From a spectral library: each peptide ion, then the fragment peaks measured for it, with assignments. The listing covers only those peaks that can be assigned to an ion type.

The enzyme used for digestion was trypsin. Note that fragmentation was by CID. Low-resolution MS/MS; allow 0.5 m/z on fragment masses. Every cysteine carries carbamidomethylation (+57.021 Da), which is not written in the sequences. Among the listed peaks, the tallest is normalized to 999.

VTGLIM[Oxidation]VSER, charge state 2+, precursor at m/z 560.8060
    551.40   999 <parent-18^2+>
    920.21   617 <y8>
    750.13   608 <y6>
    511.33   513 <y9^2+>
    637.07   366 <y5>
    751.09   359 <y6 13C>
    343.09   288 <a4>
    391.04   255 <y3>
    460.85   213 <y8^2+>
    730.12   206 <b7>
    371.09   180 <b4>
    921.11   176 <y8 13C>
    490.34   173 <y4>
    631.20   167 <b6>
    638.12   161 <y5 13C>
    304.06   142 <y2>
    240.05   134 <b3-18>
    484.07   127 <b5>
Estimated probability: 99%